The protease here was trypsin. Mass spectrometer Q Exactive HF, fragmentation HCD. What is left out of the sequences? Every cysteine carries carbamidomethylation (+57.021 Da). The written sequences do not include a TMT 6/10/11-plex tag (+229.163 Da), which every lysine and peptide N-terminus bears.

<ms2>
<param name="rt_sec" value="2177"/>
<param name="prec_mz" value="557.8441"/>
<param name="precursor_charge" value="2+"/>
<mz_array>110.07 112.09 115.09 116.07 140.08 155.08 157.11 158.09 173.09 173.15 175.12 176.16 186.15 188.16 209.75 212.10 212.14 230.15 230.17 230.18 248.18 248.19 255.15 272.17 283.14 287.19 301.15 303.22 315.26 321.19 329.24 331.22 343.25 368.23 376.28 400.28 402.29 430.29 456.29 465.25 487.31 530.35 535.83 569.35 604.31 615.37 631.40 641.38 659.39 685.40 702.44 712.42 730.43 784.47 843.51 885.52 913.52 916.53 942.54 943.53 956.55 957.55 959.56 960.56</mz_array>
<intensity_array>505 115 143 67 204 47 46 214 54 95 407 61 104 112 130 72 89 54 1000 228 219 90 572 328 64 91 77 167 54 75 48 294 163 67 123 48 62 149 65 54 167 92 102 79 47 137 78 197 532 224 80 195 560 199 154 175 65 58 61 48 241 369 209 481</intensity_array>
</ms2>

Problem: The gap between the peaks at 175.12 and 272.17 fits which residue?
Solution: They sit 97.05 apart, and that matches proline (P) (residue mass 97.05).

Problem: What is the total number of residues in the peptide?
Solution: Peptide length = 9 residues.

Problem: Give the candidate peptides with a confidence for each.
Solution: TVGATALPR
Confidence: very strong
Runners-up: none in contention

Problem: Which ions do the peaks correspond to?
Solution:
112.09	imm R-NH3
155.08	AT-H2O internal
157.11	y1-H2O
158.09	y1-NH3
173.09	AT internal
175.12	y1
230.17	intact tag
255.15	y2-NH3
272.17	y2
301.15	GATA internal
303.22	a1
331.22	b1
368.23	y3-NH3
402.29	a2
430.29	b2
456.29	y4
487.31	b3
631.40	a5
641.38	b5-H2O
659.39	b5
685.40	y7
702.44	a6
712.42	b6-H2O
730.43	b6
784.47	y8
843.51	b7